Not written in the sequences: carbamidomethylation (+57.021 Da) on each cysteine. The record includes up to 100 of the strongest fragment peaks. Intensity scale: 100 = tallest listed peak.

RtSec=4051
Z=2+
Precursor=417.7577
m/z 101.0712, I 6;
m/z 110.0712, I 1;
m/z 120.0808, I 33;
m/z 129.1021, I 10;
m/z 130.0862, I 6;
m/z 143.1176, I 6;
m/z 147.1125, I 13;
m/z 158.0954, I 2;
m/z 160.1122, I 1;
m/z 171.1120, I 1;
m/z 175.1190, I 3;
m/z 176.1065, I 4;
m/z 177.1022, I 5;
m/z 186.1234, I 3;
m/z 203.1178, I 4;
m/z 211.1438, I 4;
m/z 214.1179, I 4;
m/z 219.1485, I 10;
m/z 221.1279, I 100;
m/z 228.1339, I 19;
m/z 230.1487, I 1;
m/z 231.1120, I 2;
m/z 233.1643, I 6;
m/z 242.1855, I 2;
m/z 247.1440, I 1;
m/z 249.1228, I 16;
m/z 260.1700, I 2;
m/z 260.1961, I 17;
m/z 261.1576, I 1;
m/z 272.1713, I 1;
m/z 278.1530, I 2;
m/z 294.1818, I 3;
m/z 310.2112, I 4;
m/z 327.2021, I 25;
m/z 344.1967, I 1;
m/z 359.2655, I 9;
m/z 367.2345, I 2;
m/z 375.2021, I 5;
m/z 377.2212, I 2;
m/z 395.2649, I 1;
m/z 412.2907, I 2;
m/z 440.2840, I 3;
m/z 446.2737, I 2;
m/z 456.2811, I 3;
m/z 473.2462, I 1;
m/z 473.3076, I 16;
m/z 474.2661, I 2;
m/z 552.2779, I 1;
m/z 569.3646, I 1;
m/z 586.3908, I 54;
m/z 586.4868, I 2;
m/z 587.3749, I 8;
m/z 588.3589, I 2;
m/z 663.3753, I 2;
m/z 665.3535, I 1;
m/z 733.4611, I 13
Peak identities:
147.1125	y1
260.1961	y2
359.2655	y3
473.3076	y4
586.3908	y5
733.4611	y6
367.2345	y6²⁺
249.1228	b2
129.1021	y1-H2O
130.0862	y1-NH3
242.1855	y2-H2O
456.2811	y4-NH3
569.3646	y5-NH3
231.1120	b2-H2O
344.1967	b3-H2O
221.1279	a2
186.1234	int(NV-CO)
214.1179	int(NV)
228.1339	int(IN)
233.1643	int(FI-CO)
261.1576	int(FI)
327.2021	int(INV)
375.2021	int(FIN)
440.2840	int(INVL)
120.0808	F immonium
Assignment: TFINVLK (confidence 85%); TFLNVLK (confidence 10%)
The sequence fits with Ile and with Leu.
Modifications: none | Molecular formula: C40H67N9O10 | Monoisotopic mass: 833.5011 Da | Precursor error: -0.3 ppm | Explained intensity: 81% | Bond coverage: 6 of 6 | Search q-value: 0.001 | Order not shown by the fragments: none

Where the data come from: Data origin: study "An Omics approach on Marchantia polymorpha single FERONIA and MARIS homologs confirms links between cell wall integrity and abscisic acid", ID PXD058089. Derived from Marchantia polymorpha. Sample details: run type: fraction series; material: thallus with rhizoids; pooled conditions: Tak-1, Tak-2, Mpfer-1, Mpmri-1; extract: strong cation exchange fractionation; fraction: SCX fraction 8. Digested with trypsin. Recorded with HCD fragmentation (instrument: Q Exactive Plus).